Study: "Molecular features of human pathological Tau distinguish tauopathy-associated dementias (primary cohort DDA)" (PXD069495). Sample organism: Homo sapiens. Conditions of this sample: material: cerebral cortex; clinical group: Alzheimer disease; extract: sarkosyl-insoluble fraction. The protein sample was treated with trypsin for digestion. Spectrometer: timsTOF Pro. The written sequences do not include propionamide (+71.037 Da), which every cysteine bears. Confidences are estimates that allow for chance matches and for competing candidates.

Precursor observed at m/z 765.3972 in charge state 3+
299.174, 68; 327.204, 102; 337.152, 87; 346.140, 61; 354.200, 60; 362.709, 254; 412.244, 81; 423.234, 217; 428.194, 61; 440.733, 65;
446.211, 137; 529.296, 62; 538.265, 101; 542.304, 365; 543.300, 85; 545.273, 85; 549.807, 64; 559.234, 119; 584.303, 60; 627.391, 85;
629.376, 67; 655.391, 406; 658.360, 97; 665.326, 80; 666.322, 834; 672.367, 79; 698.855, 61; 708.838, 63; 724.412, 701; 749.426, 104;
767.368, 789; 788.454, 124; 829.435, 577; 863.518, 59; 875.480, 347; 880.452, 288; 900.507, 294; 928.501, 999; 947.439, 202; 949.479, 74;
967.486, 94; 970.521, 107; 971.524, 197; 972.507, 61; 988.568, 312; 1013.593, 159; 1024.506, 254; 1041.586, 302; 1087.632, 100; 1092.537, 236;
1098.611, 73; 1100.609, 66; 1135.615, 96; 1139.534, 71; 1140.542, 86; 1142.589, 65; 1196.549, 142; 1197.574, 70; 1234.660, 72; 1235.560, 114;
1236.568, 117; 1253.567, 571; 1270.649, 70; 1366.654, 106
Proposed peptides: {"RGITNLCVIGGDGSLTGADTFR": "99%"}
Precursor mass error: +9.3 ppm
Share of listed intensity explained: 62%
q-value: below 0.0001
Marked peaks:
- b8, 928.501
- y6, 666.322
- y7, 767.368
- b7, 829.435
- y13, 1253.567
- b6, 655.391
- b5, 542.304
- b9, 1041.586
- a8, 900.507
- y8, 880.452
- y10, 1024.506
- y3, 423.234
- a9, 1013.593
- y12, 1196.549
- y13-H2O isotope, 1236.568
- y13-H2O, 1235.560
- y14, 1366.654
- internal VIGG, 327.204
- y4, 538.265
- y9, 967.486
- y11 isotope, 1140.542
- a6, 627.391
- y9-H2O, 949.479
- b10, 1098.611
- y11, 1139.534
- b12, 1270.649
- y8 2+, 440.733
- b10 2+, 549.807
- b14-H2O 2+, 698.855